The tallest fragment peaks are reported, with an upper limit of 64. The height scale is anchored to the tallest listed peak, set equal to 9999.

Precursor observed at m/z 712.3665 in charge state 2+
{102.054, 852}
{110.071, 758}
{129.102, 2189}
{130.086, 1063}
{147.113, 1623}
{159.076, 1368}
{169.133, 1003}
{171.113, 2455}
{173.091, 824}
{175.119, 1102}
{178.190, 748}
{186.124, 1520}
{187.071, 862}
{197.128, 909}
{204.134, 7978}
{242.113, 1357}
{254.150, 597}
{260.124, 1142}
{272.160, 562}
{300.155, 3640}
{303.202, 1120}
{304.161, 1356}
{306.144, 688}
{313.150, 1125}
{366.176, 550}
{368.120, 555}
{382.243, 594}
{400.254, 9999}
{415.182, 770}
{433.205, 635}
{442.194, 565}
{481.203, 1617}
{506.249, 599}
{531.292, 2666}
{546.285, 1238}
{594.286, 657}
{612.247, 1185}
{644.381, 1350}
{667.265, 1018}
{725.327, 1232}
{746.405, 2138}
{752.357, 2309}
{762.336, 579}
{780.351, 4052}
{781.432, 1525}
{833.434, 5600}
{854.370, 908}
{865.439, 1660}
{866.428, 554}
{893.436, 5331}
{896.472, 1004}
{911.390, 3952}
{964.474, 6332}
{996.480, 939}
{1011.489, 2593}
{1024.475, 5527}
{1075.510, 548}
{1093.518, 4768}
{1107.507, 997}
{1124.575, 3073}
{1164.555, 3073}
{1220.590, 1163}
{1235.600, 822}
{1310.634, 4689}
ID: IGELDDHLMPVGK
Chance of being right: 99%
Modified residues: none | Molecular formula: C62H102N16O20S | Calculated monoisotopic mass: 1422.7177 Da | Explained intensity: 65% | Bond coverage: 12 of 12 | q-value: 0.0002
Interpreted peaks:
mz,ion
102.054,E immonium
110.071,H immonium
129.102,y1-H2O+
130.086,y1-NH3+
147.113,y1+
159.076,int. GE-CO
169.133,int. PV-CO
171.113,b2+
186.124,y2-H2O+
187.071,int. GE
197.128,int. PV
204.134,y2+
254.150,int. PVG
272.160,a3+
300.155,b3+
303.202,y3+
366.176,int. DHL
368.120,int. DDH
382.243,y4-H2O+
400.254,y4+
415.182,int. GELD
481.203,int. LDDH
506.249,y9++
531.292,y5+
644.381,y6+
752.357,a7+
762.336,b7-H2O+
780.351,b7+
781.432,y7+
865.439,a8+
893.436,b8+
896.472,y8+
996.480,a9+
1011.489,y9+
1024.475,b9+
1124.575,y10+
1220.590,b11+
1235.600,y11-H2O+
1310.634,y12+

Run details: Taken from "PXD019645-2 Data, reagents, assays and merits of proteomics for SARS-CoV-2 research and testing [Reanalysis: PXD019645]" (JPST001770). Proteins were digested with trypsin. Instrument of acquisition: Orbitrap Fusion Lumos.